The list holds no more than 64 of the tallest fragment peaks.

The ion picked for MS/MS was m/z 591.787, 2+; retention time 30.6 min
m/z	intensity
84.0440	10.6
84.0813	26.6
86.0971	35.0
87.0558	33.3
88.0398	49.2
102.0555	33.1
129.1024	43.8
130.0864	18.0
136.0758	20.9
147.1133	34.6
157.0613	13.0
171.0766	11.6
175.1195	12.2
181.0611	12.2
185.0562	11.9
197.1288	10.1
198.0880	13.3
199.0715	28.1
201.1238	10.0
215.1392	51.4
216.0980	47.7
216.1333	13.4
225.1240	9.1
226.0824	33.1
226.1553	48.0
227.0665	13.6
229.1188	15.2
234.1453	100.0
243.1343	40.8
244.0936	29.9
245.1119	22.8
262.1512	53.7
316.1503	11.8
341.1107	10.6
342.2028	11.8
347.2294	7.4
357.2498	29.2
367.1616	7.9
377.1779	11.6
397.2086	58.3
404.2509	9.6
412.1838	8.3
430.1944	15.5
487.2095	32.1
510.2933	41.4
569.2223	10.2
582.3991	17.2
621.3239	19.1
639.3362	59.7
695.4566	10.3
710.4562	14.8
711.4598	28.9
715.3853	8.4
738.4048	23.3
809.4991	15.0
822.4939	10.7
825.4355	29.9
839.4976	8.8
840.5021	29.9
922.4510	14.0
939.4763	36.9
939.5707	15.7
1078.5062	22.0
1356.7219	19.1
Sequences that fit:
  NENSVELYSK (confidence 99%)
Mods: none
Calculated monoisotopic mass: 1181.5564 Da
Matched intensity: 54%
Backbone bonds with an ion: 8 of 9
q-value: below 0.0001
Fragment assignments: 84.0440: E-H2O immonium, 84.0813: K-NH3 immonium, 86.0971: L/I immonium, 87.0558: a1, 102.0555: E immonium, 129.1024: y1-H2O, 130.0864: y1-NH3, 136.0758: Y immonium, 147.1133: y1, 201.1238: int. VE-CO, 216.0980: a2, 216.1333: y2-H2O, 226.0824: b2-H2O, 227.0665: b2-NH3, 229.1188: int. VE, 234.1453: y2, 244.0936: b2, 316.1503: int. SVE, 341.1107: b3-NH3, 397.2086: y3, 430.1944: int. ENSV, 510.2933: y4, 621.3239: y5-H2O, 639.3362: y5, 738.4048: y6, 825.4355: y7, 922.4510: y8-NH3, 939.4763: y8
Likely also present: ELVEGAPKPLK (2+), giving 243.1343: b2, 342.2028: b3, 357.2498: y3, 582.3991: y5, 710.4562: y7, 839.4976: y8

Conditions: The sample: organism: Treponema phagedenis; material: cell pellet. The peptides result from digestion with trypsin. Mass spectrometer used: Q Exactive.